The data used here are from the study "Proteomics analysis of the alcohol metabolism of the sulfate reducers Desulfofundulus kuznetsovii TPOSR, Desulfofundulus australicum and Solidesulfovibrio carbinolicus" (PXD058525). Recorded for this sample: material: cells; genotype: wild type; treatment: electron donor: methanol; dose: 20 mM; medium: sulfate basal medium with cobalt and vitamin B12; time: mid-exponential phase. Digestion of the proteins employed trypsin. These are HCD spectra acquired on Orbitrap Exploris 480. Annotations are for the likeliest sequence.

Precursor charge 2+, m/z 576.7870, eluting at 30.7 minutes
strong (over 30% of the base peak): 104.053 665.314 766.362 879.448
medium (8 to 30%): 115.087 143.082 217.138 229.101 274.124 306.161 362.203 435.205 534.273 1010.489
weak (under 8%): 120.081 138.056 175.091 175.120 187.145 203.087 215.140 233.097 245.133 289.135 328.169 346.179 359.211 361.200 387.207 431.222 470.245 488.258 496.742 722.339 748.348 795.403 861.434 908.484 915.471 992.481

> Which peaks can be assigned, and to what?
175.120 y1+, 306.161 y2+, 435.205 y3+, 534.273 y4+, 665.314 y5+, 766.362 y6+, 879.448 y7+, 1010.489 y8+, 143.082 b2+, 274.124 b3+, 387.207 b4+, 488.258 b5+, 289.135 y2-NH3+, 748.348 y6-H2O+, 861.434 y7-H2O+, 431.222 y7-H2O++, 992.481 y8-H2O+, 496.742 y8-H2O++, 470.245 b5-H2O+, 115.087 a2+, 359.211 a4+, 175.091 int. AM-CO, 187.145 int. LT-CO, 203.087 int. AM, 215.140 int. LT, 217.138 int. ML-CO, 233.097 int. TM, 245.133 int. ML, 328.169 int. MLT-H2O, 346.179 int. MLT, 104.053 imm(M)

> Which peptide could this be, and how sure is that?
AAMLTMVEMR
Estimated confidence: almost certain, 99%

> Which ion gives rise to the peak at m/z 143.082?
You are looking at b2+ at m/z 143.082, which corresponds to the first 2 residues (AA), charge 1+.

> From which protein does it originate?
Chemotaxis protein (C3Y92_12585, A0A4P6HLF4, Solidesulfovibrio carbinolicus), residues 59 to 68.

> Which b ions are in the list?
b2, b3, b4 and b5.

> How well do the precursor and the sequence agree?
Theoretical m/z 576.7823; mass error +8.1 ppm.